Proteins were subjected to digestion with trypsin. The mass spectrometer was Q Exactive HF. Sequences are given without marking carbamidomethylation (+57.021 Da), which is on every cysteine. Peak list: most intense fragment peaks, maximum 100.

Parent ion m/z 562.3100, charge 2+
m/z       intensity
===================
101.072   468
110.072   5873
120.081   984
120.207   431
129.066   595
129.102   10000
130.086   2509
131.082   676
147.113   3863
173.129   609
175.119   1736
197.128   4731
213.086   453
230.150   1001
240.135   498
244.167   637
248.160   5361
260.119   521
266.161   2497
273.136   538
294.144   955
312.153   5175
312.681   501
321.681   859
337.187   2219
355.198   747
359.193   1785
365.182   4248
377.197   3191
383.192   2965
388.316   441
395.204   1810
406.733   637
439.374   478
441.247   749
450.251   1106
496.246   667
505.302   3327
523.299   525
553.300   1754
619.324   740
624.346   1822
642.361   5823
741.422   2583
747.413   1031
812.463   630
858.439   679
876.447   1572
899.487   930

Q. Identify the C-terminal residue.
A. Lysine (K)

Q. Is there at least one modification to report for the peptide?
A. Yes, namely cyclisation to pyroglutamate on the N-terminus.

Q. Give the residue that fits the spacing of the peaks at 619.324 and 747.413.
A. With a residue mass of 128.095, lysine (K) matches the gap of 128.089.

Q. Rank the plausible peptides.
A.
1. [-17.0265]-QISAVHKETK [99%]

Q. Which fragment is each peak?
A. immonium Q at 101.072; immonium H at 110.072; y1-H2O at 129.102; y1-NH3 at 130.086; y1 at 147.113; a2 at 197.128; y2-H2O at 230.150; y2 at 248.160; internal-HK at 266.161; b3-H2O at 294.144; b3 at 312.153; y5-H2O++ at 312.681; y5++ at 321.681; a4 at 355.198; y3-H2O at 359.193; b4-H2O at 365.182; y3 at 377.197; b4 at 383.192; internal-HKE at 395.204; y7++ at 406.733; y8-H2O++ at 441.247; y8++ at 450.251; y4 at 505.302; parent-H2O++ at 553.300; b6 at 619.324; y5-H2O at 624.346; y5 at 642.361; y6 at 741.422; b7 at 747.413; y7 at 812.463; b8-H2O at 858.439; b8 at 876.447; y8 at 899.487

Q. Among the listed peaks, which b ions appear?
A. b3, b4, b6, b7 and b8.

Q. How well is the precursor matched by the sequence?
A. Expected m/z 562.3089; deviation +1.9 ppm.

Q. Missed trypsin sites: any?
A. n = 1; after K7.